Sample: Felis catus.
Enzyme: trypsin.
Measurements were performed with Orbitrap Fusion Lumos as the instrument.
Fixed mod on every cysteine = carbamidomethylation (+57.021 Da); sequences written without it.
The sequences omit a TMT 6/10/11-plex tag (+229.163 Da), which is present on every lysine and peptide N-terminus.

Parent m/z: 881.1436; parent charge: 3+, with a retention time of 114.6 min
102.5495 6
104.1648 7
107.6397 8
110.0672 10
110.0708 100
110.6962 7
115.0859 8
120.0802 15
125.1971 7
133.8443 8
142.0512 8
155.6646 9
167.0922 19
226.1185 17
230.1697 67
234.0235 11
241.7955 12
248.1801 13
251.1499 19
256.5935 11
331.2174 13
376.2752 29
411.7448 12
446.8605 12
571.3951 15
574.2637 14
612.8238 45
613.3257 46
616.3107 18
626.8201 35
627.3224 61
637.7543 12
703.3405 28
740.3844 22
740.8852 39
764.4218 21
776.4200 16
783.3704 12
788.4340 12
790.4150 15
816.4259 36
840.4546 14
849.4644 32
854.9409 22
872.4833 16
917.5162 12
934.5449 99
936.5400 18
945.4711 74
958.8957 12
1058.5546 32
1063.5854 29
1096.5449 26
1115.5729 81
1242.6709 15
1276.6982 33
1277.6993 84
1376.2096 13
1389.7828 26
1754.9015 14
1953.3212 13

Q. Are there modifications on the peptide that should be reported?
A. No modifications to list.

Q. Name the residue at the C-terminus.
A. The residue is arginine (R).

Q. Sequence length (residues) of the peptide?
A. The peptide has 22 residues.

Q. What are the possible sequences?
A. EEGASLELGHLNVEPHEGLLLR
How sure: confident
Other contenders: none

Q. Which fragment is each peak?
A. immonium H = 110.07, intact tag = 230.17, internal HL = 251.15, a_1 = 331.22, y_5 = 571.40, b_4 = 616.31, b_10(2+) = 626.82, b_5 = 703.34, b_12(2+) = 740.38, b_12(2+) iso1 = 740.89, a_6 = 788.43, b_6 = 816.43, y_8-17 = 917.52, y_8 = 934.54, b_7 = 945.47, b_8 = 1058.55, y_9 = 1063.59, b_9 = 1115.57, y_11 = 1276.70, y_12 = 1389.78